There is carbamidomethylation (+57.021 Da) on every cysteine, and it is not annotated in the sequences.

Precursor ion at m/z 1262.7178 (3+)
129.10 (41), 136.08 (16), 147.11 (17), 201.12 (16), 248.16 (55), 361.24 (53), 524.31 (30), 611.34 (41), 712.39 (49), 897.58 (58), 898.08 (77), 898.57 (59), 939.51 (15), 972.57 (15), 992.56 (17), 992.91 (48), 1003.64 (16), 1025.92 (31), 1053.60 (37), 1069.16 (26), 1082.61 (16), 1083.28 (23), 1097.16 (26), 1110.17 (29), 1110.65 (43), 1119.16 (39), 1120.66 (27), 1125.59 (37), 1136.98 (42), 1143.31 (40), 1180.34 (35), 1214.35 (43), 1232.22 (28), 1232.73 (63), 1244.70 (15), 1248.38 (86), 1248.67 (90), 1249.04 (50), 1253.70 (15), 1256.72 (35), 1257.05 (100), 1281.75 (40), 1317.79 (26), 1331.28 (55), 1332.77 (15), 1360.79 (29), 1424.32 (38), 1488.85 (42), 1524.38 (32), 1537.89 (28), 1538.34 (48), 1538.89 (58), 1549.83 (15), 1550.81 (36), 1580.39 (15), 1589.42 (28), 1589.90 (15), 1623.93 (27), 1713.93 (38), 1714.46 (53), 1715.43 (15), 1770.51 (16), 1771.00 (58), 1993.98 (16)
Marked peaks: {"y1+ +K": 147.11, "y2+ +T": 248.16, "y3+ +L": 361.24, "y4+ +Y": 524.31, "y5+ +S": 611.34, "y6+ +T": 712.39, "y8+ +QV": 939.51, "y10+ +GE": 1125.59, "y14+": 1549.83, "b2+ +TV": 201.12, "b16++": 897.58, "b20++": 1119.16, "b22++ +PE": 1232.22, "b23++ +V": 1281.75, "b24++ +V": 1331.28, "b26++ +GE": 1424.32, "b28++ +QV": 1537.89, "y1-H2O+": 129.10, "b20-H2O++": 1110.17, "b20-NH3++": 1110.65, "p-H2O+++": 1256.72, "p-NH3+++": 1257.05, "imm Y": 136.08, "b16++ 13C": 898.08, "b22++ 13C": 1232.73}
Possible sequences:
1. TVIPRKVVGKFSIRLVPNMTPEVVGEQVTSYLTK - strong
Elemental formula: C172H289N45O48S; Theoretical neutral mass: 3785.1277 Da; Precursor error: +1.0 ppm; Matched intensity: 43%; Organism: Homo sapiens; Residues whose order the peaks leave open: T1-V2, I3-V16, P17-T20, P21-E22, G25-E26, Q27-V28

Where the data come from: The sample was taken from Homo sapiens. Digestion protease: trypsin. The experiment used HCD for fragmentation.